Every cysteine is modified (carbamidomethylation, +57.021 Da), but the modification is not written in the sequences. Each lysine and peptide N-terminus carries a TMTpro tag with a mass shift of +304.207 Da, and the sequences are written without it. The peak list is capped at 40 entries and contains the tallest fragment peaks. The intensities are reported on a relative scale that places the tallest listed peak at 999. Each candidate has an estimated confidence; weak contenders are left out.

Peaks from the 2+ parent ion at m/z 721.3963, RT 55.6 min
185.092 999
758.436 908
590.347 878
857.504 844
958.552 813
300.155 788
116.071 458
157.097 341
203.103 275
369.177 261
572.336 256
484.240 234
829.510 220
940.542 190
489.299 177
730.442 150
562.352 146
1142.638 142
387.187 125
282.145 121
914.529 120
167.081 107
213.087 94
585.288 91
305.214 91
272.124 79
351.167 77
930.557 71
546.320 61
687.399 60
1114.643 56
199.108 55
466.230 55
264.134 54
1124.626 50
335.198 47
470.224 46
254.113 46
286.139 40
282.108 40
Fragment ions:
y1 116.071
y2-H2O 185.092
int TP 199.108
y2 203.103
int SPS-H2O 254.113
int SPS 272.124
y3-H2O 282.145
int STP 286.139
y3 300.155
whole tag 305.214
y4-H2O 369.177
y4 387.187
y5-H2O 466.230
y5 484.240
b2 489.299
a3 562.352
b3-H2O 572.336
y6 585.288
b3 590.347
b4 687.399
a5 730.442
b5 758.436
a6 829.510
b6 857.504
a7 930.557
b7-H2O 940.542
b7 958.552
a9 1114.643
b9-H2O 1124.626
b9 1142.638
Putative IDs:
* PSTPAVTPSPSP	99%
Modified residues: only the fixed ones
Monoisotopic mass: 1440.7785 Da
Precursor mass error: -0.3 ppm
Organism: Rattus norvegicus
Neutral mass: 1440.778 Da
Residues whose order the peaks leave open: P1-S2

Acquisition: Species of origin: Rattus norvegicus. Recorded for this sample: material: hippocampus; time: aged (70 weeks old at start); tmt mix: ethanol gavage and water gavage rats; fraction: 21. Digestion was done with trypsin. These spectra were measured on Q Exactive HF.